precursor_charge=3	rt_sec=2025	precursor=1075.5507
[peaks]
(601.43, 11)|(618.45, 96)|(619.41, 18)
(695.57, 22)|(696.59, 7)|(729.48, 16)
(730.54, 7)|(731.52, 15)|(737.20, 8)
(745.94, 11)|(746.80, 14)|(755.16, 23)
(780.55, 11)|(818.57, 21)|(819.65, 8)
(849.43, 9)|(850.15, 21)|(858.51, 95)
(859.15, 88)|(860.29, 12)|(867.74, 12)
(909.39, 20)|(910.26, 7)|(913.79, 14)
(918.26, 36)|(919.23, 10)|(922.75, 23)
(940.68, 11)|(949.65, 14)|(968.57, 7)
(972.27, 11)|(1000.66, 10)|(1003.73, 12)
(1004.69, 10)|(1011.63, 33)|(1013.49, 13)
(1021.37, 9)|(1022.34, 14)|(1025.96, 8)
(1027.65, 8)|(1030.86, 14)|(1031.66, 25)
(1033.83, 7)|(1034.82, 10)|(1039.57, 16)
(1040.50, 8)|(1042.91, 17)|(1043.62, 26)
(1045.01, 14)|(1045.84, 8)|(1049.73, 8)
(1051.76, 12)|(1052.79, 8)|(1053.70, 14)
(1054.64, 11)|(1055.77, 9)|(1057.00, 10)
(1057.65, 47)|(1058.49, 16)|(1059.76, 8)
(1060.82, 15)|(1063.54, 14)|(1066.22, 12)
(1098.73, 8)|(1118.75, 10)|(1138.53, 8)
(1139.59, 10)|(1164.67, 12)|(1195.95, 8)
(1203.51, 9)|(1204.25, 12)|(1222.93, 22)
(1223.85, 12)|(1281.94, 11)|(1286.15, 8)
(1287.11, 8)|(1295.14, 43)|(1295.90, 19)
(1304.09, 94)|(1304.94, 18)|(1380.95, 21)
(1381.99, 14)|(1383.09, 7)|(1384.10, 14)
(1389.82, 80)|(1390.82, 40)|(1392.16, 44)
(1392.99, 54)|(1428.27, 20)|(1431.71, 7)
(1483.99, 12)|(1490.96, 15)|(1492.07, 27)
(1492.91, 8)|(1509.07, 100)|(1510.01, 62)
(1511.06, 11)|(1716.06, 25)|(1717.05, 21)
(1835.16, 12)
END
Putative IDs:
#1 LQQAPNQPKIYVQ(+0.98)PQTPQSQMSLPASSEK (confidence 65%)
#2 LQQAPNQPKIYVQPQ(+0.98)TPQSQMSLPASSEK (confidence 15%)
#3 LQQAPNQPKIYVQPQTPQ(+0.98)SQMSLPASSEK (confidence 5%)
These differ only in where the modification sits.
Measured neutral mass: 3223.630 Da
Matched peaks (top candidate):
601.43	y6-NH3
618.45	y6
619.41	y6+i
695.57	y13²⁺
731.52	y7
737.20	y14-H2O²⁺
745.94	y14²⁺
780.55	b7
818.57	y8
819.65	y8+i
858.51	y16²⁺
949.65	y9
1022.34	b18-H2O²⁺
1118.75	b10
1164.67	y11
1204.25	b21²⁺
1281.94	b11
1287.11	y23²⁺
1304.09	b23²⁺
1380.95	b12
1381.99	b12+i
1389.82	y13
1390.82	y13+i
1392.99	y25²⁺
1428.27	y26²⁺
1431.71	b26²⁺
1490.96	y14
1716.06	y16

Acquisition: Sample conditions: run type: standard; material: synthetic tryptic peptide pool. Instrument: Orbitrap Fusion ETD, CID. Fragment tolerance: 0.5 m/z. No biological sample was used; the peptides were synthesised.